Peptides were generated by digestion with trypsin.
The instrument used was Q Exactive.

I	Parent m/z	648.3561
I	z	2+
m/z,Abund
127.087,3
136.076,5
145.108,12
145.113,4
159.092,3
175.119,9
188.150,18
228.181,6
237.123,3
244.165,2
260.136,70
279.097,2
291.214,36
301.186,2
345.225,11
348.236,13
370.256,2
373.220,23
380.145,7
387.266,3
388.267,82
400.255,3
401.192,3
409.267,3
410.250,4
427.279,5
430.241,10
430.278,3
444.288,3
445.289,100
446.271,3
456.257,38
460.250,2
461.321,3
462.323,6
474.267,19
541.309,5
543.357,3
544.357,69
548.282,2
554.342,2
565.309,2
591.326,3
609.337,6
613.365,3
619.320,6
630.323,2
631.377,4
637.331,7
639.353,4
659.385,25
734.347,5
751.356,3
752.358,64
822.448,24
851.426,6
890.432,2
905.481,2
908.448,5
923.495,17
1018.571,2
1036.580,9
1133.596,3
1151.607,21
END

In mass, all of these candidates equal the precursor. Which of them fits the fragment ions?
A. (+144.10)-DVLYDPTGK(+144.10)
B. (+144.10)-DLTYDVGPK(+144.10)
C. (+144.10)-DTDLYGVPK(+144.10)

It is B, (+144.10)-DLTYDVGPK(+144.10). Ion types: b and y; matched: 4 for A, 15 for B and 7 for C.

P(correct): 99%
Assigned peaks: 291.214: y1, 388.267: y2, 445.289: y3, 544.357: y4, 659.385: y5, 822.448: y6, 923.495: y7, 1036.580: y8, 260.136: b1, 373.220: b2, 474.267: b3, 637.331: b4, 752.358: b5, 851.426: b6, 908.448: b7, 370.256: y2-H2O, 427.279: y3-H2O, 905.481: y7-H2O, 1018.571: y8-H2O, 456.257: b3-H2O, 619.320: b4-H2O, 734.347: b5-H2O, 890.432: b7-H2O, 345.225: a2, 446.271: a3, 609.337: a4, 639.353: prec-H2O++, 279.097: int YD, 380.145: int TYD, 136.076: immonium Y, 145.108: intact tag